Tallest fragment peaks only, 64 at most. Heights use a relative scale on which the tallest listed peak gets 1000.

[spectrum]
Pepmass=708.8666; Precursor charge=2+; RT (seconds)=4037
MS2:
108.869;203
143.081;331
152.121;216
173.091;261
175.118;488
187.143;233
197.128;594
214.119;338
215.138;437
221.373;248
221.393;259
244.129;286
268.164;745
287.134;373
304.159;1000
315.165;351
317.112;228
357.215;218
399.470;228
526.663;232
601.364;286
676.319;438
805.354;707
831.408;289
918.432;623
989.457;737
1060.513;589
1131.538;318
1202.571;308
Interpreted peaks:
143.081  int AA
173.091  int TA
175.118  y1
187.143  a2
197.128  b2-H2O
214.119  int AAA
215.138  b2
244.129  int TAA
268.164  b3-H2O
287.134  y2-NH3
304.159  y2
315.165  int TAAA
357.215  b4
676.319  y6
805.354  y7
918.432  y8
1060.513  y10
1131.538  y11
1202.571  y12
Call: LTAAAALESIGDER (prob. 90%)
PTMs: none; Formula: C59H101N17O23; Mass error: -4.9 ppm; Matched intensity: 75%; Bonds covered: 8 of 13; Protein: HEAT repeat domain-containing protein (NITMOv2_1179, A0A0K2G9J4); Taxon: Nitrospira moscoviensis; Measured neutral mass: 1415.719 Da

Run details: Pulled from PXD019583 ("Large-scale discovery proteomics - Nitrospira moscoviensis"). Origin (species): Nitrospira moscoviensis. Sample conditions: run type: fraction series; strain: M-1; genome: NZ_CP011801.1; material: cells; medium: NOB mineral salts medium with nitrite; setting: membrane bioreactor, steady state; extract: soluble protein fraction, high pH reversed-phase fractionated; fraction: high pH fraction 2. The peptides result from digestion with trypsin. For these measurements the instrument was Q Exactive.